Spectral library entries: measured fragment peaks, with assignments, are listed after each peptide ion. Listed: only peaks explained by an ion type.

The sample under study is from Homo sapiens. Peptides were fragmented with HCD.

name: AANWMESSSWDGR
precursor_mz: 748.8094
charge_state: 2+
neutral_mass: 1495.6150
ions:
  - {mz: 102.055, i: 6, label: "Imm-E"}
  - {mz: 104.053, i: 25, label: "Imm-M"}
  - {mz: 115.087, i: 13, label: "a2+"}
  - {mz: 143.081, i: 25, label: "b2+"}
  - {mz: 159.091, i: 30, label: "Imm-W"}
  - {mz: 175.119, i: 16, label: "y1+"}
  - {mz: 186.086, i: 6, label: "int. AN"}
  - {mz: 217.081, i: 5, label: "int. ES"}
  - {mz: 232.140, i: 60, label: "y2+"}
  - {mz: 257.124, i: 60, label: "b3+"}
  - {mz: 273.134, i: 30, label: "int. NW-CO"}
  - {mz: 274.120, i: 4, label: "int. SW"}
  - {mz: 290.131, i: 4, label: "int. WM-CO"}
  - {mz: 301.129, i: 22, label: "int. NW"}
  - {mz: 318.125, i: 5, label: "int. WM"}
  - {mz: 347.166, i: 13, label: "y3+"}
  - {mz: 372.167, i: 4, label: "int. ANW"}
  - {mz: 415.208, i: 29, label: "a4+"}
  - {mz: 426.176, i: 5, label: "b4-NH3+"}
  - {mz: 432.170, i: 7, label: "int. NWM"}
  - {mz: 443.203, i: 15, label: "b4+"}
  - {mz: 503.208, i: 4, label: "int. ANWM"}
  - {mz: 533.244, i: 12, label: "y4+"}
  - {mz: 557.217, i: 10, label: "b5-NH3+"}
  - {mz: 620.278, i: 20, label: "y5+"}
  - {mz: 686.258, i: 5, label: "b6-NH3+"}
  - {mz: 707.308, i: 26, label: "y6+"}
  - {mz: 794.341, i: 72, label: "y7+"}
  - {mz: 905.370, i: 17, label: "y8-H2O+"}
  - {mz: 923.383, i: 100, label: "y8+"}
  - {mz: 1036.408, i: 4, label: "y9-H2O+"}
  - {mz: 1054.425, i: 91, label: "y9+"}
  - {mz: 1240.499, i: 21, label: "y10+"}
Confidence: 90%